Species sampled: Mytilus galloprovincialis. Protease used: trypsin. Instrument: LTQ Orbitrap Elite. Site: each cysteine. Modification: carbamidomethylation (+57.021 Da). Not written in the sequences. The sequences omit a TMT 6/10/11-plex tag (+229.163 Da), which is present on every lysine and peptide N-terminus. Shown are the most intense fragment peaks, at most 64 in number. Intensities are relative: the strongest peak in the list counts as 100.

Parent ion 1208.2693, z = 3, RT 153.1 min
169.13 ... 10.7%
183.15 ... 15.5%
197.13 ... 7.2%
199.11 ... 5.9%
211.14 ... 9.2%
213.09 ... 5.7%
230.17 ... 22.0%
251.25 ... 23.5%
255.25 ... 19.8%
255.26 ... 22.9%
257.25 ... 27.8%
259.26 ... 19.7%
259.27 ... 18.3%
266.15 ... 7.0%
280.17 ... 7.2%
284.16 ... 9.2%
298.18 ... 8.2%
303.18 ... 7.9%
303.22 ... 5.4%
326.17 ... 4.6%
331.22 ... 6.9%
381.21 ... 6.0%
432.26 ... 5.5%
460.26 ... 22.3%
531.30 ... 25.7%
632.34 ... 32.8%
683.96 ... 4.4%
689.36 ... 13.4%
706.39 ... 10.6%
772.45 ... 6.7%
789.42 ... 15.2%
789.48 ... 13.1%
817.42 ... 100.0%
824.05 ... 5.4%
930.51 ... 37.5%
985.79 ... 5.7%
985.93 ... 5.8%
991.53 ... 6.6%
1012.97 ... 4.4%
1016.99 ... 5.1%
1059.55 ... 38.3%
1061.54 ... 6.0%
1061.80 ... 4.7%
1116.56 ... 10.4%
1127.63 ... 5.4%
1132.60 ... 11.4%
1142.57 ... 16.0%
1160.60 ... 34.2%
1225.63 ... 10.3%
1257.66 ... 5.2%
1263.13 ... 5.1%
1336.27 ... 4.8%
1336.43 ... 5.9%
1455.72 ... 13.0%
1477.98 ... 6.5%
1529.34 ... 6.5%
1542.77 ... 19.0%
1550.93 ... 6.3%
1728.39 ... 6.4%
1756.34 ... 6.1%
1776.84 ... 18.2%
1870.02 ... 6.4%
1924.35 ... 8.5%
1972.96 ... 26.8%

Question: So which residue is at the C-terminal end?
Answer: Residue: arginine (R).

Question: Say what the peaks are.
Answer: y2 +QR (303.18), y6 (991.53), y8 +FS (1225.63), b1 +T (331.22), b2 +E (460.26), b3 +A (531.30), b4 +T (632.34), b5 +G (689.36), b6 +Q (817.42), b7 +I (930.51), b8 +E (1059.55), b9 +T (1160.60), b10 +P (1257.66), y4-17 (772.45), y7-17 (1061.54), y11-64 (1542.77), a1 (303.22), a2 (432.26), a9 (1132.60), int(PV-28) (169.13), int(PI-28) (183.15), int(PV) (197.13), int(TP) (199.11), int(PI) (211.14), int(PVS-18) (266.15), int(PIS-18) (280.17), int(PVS) (284.16), int(PIS) (298.18), int(EPV) (326.17), cleaved tag (230.17)

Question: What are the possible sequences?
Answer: TEATGQIETPISEPVSFSFM(+15.99)FSSDKEQR, probability 99%

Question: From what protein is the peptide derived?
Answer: Vitellinogen open beta-sheet domain-containing protein (MGAL_10B011716, A0A8B6HL13), residues 2100 to 2127 (not unique: other genes encoding it, 2).